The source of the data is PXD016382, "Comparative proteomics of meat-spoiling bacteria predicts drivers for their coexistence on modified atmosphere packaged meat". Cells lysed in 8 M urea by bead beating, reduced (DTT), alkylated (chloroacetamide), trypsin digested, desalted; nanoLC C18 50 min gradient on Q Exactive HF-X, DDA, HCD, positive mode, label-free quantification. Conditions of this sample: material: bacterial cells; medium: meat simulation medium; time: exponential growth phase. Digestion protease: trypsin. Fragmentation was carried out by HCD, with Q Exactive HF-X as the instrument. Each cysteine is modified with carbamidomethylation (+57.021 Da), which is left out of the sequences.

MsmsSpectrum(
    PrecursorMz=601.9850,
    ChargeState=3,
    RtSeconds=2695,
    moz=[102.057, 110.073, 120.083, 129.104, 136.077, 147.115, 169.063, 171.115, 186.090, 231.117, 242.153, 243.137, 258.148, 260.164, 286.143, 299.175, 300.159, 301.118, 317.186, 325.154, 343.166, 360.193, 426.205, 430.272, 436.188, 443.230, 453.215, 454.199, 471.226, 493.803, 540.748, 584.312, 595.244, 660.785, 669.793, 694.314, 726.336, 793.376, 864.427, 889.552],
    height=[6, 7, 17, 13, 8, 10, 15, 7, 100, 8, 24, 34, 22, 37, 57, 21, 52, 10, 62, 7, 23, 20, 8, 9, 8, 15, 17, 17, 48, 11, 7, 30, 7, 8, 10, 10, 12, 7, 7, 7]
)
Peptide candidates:
#1 QKEIAQLEAVVM(ox)N(deam)EGK (prob. 70%)
Measured neutral mass: 1802.933 Da
Fragment annotation: 102.057 (immonium E); 129.104 (y(1)-H2O); 147.115 (y(1)); 595.244 (y(5)); 694.314 (y(6)); 793.376 (y(7)); 864.427 (y(8))